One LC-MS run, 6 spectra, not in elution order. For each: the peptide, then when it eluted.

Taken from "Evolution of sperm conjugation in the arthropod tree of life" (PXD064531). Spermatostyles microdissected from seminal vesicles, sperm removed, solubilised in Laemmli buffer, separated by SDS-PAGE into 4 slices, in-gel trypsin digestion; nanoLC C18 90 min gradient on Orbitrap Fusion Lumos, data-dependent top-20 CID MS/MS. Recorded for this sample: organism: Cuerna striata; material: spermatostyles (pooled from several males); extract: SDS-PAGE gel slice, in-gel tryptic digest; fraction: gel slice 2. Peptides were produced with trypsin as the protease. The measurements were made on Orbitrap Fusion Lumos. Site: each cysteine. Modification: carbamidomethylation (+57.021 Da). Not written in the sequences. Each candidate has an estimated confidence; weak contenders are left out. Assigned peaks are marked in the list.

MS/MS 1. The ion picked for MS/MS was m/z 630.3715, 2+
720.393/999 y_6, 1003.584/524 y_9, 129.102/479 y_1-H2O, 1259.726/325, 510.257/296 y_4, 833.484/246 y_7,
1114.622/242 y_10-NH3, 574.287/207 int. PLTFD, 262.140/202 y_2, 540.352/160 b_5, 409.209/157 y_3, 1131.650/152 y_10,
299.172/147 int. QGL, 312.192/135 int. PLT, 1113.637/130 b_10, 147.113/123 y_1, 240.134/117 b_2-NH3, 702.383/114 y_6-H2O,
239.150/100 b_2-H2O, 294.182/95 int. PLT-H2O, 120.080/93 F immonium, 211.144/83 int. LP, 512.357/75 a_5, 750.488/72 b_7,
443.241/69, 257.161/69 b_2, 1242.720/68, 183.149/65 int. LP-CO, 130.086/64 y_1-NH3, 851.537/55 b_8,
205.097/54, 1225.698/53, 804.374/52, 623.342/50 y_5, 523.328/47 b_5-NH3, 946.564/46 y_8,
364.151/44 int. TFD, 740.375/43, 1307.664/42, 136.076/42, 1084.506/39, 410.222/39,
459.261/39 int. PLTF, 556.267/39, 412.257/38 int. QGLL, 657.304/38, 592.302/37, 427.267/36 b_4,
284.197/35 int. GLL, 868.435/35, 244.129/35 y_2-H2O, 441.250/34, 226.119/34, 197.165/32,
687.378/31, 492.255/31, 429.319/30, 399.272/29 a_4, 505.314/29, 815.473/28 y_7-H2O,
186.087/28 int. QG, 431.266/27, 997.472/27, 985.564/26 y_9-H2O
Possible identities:
1. KQGLLPLTFDK, 99%
Retention time: 75.0 min

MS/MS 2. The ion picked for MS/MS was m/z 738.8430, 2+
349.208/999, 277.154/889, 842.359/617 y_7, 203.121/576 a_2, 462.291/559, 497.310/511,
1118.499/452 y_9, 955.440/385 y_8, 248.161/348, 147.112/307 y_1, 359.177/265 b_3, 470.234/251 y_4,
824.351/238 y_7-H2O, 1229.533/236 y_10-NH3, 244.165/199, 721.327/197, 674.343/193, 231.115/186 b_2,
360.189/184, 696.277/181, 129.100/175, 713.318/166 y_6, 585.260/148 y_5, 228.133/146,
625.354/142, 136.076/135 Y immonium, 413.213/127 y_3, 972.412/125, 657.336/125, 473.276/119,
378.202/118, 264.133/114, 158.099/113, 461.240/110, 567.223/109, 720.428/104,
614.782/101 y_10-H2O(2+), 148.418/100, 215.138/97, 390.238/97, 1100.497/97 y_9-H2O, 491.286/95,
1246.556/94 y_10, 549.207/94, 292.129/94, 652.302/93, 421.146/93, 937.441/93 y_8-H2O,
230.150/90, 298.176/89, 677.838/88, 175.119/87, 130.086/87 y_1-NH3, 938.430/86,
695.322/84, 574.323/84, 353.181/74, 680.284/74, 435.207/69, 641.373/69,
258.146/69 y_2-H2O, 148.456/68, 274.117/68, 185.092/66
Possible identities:
1. MVQYIEQDGHEK, 99%
Retention time: 42.3 min

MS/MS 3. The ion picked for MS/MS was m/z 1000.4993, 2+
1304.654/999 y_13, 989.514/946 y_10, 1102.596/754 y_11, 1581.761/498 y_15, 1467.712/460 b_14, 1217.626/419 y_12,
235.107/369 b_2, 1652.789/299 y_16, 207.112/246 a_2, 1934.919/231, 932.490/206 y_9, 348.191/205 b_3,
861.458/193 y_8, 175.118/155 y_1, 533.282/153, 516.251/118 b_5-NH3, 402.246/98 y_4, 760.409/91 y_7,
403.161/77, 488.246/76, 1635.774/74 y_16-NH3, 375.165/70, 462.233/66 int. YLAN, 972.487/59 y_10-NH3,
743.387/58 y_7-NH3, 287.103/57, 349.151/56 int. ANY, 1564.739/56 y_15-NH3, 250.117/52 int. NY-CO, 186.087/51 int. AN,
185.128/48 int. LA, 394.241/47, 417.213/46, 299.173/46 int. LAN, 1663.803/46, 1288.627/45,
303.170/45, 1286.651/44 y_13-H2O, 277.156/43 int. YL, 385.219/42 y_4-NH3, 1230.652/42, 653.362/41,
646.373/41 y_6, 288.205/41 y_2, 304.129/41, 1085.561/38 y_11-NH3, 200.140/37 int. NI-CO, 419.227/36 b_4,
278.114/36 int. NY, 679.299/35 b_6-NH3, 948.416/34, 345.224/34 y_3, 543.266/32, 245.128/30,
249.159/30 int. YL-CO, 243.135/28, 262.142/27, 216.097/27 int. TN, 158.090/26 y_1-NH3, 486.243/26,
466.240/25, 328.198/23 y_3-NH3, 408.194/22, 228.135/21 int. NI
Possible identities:
1. AYLANYSDLGATNIMGGLR, 99%
Retention time: 95.9 min

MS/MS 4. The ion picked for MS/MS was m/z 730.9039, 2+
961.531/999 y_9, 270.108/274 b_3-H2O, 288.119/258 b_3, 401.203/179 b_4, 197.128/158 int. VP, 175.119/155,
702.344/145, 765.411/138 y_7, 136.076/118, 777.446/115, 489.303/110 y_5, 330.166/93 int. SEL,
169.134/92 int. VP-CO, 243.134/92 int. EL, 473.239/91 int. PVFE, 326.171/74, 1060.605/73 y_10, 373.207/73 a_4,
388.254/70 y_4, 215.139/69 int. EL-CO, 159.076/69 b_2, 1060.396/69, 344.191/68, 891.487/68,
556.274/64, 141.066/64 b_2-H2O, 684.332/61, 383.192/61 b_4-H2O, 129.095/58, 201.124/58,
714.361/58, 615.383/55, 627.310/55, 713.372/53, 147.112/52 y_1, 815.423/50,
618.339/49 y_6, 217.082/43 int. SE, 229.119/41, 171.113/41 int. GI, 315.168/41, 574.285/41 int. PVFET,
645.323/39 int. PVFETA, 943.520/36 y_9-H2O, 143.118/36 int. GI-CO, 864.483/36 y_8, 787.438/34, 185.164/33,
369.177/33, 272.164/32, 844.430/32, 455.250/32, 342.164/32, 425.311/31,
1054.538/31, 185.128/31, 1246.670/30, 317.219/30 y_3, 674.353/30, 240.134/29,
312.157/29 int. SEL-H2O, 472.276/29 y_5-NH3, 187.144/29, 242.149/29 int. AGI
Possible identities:
1. ASELVPVFETAGIK, 99%
Retention time: 87.9 min

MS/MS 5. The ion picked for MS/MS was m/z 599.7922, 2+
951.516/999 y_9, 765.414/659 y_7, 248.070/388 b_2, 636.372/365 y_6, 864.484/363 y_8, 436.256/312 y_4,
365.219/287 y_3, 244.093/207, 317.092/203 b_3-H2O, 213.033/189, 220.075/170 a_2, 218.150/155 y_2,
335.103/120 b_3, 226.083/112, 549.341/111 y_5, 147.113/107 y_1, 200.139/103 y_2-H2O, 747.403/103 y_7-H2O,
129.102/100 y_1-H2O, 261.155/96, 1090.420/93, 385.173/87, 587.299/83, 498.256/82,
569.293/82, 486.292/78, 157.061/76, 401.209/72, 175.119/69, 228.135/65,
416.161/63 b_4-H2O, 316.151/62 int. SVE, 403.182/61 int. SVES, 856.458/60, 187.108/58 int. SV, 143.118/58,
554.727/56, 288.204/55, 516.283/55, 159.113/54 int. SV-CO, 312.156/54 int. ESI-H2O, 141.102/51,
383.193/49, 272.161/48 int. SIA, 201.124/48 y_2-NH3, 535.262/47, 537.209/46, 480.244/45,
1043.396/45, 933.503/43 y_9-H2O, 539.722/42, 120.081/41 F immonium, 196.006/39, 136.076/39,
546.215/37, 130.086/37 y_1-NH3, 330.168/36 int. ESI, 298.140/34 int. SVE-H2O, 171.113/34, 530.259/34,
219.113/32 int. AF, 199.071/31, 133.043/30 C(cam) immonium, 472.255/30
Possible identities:
1. SCSVESIAFAK, 99%
Retention time: 62.8 min

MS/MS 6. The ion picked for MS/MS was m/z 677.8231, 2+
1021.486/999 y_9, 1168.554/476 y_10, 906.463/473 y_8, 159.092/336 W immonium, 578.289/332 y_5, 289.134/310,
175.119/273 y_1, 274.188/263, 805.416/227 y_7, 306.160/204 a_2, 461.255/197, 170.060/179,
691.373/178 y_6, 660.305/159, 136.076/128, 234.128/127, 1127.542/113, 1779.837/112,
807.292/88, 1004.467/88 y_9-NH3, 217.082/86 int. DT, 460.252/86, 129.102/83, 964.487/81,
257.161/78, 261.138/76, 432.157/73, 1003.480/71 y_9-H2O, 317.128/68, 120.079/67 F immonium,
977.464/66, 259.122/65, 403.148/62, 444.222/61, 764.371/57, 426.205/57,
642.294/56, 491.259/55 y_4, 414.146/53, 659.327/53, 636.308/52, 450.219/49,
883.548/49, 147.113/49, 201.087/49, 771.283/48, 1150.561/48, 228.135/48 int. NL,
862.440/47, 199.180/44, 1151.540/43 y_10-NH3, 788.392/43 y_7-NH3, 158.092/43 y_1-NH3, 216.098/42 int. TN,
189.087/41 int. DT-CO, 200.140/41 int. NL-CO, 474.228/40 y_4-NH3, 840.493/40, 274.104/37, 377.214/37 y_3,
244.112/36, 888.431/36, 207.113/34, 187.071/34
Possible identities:
1. WFDTNLSNTTR, 99%
Retention time: 70.3 min